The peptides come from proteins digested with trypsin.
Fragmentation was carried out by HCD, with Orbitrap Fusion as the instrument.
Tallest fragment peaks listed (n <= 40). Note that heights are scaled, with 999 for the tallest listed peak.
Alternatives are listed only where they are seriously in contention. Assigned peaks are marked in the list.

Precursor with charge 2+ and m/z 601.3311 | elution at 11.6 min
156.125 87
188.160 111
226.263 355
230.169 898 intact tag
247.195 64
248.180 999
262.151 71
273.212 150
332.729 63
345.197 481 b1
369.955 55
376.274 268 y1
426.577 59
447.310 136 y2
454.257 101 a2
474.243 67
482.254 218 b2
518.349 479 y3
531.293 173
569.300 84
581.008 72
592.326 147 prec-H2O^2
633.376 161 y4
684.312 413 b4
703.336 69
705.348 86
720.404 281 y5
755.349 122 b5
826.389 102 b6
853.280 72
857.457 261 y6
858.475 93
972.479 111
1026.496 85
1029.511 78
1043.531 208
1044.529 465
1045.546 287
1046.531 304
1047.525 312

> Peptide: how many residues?
Residue count: 7.

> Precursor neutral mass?
1200.648 Da [(m/z − 1.00728) × 2].

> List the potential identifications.
[+229.1629]-DHSDAAK[+229.1629] 0.99

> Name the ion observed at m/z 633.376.
You are looking at y4 at m/z 633.376, which corresponds to the last 4 residues (DAAK), charge 1+.

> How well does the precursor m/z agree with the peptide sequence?
The calculated m/z comes out at 601.3325, for an error of -2.3 ppm.

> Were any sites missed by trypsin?
No missed cleavages.

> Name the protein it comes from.
Cyclin-L1 (CCNL1, Q9UK58), residues 480 to 486.